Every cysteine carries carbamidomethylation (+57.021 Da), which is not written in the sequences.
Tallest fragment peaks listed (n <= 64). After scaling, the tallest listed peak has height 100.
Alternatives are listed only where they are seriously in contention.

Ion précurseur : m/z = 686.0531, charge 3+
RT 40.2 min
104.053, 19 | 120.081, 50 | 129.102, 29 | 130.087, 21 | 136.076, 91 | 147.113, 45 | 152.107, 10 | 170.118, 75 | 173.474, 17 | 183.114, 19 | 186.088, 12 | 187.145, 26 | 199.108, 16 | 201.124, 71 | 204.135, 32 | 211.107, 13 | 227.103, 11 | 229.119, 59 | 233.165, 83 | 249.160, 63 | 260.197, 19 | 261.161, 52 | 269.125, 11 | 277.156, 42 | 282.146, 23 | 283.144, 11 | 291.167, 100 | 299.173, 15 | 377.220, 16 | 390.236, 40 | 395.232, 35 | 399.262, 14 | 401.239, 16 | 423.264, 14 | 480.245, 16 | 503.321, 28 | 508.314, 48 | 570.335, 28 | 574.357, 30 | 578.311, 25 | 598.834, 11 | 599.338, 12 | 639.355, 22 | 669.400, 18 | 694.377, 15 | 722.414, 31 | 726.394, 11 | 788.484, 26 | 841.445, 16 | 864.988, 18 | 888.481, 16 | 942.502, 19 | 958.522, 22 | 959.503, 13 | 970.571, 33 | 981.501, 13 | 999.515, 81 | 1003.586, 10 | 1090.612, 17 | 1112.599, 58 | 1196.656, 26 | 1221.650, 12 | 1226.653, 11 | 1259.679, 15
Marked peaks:
y1: 147.113
y2: 204.135
y3: 291.167
y4: 390.236
y5: 503.321
y6: 574.357
y7: 788.484
y9: 1003.586
y10: 1090.612
y11: 1221.650
y16++: 864.988
b2: 229.119
b7: 722.414
y1-H2O: 129.102
y1-NH3: 130.087
b2-H2O: 211.107
a2: 201.124
int(PPS): 282.146
int(PPSI): 395.232
int(K(+86.04)AL): 399.262
int(PPSII): 508.314
int(PPSIIM): 639.355
immonium M: 104.053
Top hit: EVVPPSIIMSSQK(+86.04)ALVSGK
Confidence in the match: 90%
PTMs: hydroxyisobutyrylation on K13; Calculated mass: 2055.1286 Da; Mass error: +4.3 ppm; Intensity explained: 40%; Bonds covered: 13 of 18; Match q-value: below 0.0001; Neutral mass: 2055.137 Da; Residues the ladder does not order: E1-V2, P4-I7, S11-Q12

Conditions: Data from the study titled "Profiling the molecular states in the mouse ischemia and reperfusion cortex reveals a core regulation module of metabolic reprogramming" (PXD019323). The sample is from Mus musculus. The protease here was trypsin. Setup: Q Exactive Plus, HCD.